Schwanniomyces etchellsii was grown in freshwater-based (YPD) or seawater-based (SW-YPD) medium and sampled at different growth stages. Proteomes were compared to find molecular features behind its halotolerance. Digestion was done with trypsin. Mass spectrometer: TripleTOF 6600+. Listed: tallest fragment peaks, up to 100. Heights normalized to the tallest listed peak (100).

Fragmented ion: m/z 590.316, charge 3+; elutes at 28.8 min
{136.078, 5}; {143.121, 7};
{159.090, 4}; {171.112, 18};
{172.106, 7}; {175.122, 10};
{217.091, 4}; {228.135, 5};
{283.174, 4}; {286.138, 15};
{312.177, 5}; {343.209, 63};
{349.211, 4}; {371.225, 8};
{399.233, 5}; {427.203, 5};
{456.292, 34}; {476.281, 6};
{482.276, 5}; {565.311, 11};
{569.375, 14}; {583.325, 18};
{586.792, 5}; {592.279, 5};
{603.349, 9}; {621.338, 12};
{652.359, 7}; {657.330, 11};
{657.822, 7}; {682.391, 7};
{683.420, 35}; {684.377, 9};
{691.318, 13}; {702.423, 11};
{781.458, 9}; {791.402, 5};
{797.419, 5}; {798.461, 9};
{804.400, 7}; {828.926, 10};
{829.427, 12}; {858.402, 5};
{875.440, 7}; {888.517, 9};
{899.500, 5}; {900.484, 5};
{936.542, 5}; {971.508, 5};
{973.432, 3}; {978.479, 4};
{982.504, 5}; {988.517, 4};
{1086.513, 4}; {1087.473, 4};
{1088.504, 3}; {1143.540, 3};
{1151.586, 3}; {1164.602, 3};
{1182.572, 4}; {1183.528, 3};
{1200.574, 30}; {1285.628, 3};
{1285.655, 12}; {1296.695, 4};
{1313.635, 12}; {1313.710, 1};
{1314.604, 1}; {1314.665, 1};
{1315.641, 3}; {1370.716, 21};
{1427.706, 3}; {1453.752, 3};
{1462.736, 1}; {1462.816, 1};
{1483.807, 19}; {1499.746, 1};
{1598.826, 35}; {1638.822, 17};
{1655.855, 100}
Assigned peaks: y14 (1655.855), y3 (343.209), y6 (683.420), y13 (1598.826), y4 (456.292), b10 (1200.574), y11 (1370.716), y12 (1483.807), b2 (171.112), y14-NH3 (1638.822), b3 (286.138), y5 (569.375), b11 (1313.635), y10++ (621.338), a11 (1285.655), b11++ (657.330), y1 (175.122), y7 (798.461), b6 (684.377), a2 (143.121), y3++ (172.106), internal-NL (228.135), internal-IER (399.233), b10-NH3++ (592.279), y13-NH3++ (791.402), y8 (899.500), b8 (971.508), Imm-W (159.090), b9 (1086.513), b10-H2O (1182.572), b10-NH3 (1183.528)
Best match: IGDIERWTDNLLPAR
Probability: 99%
Calculated mass: 1767.9268 Da; Explained intensity: 67%; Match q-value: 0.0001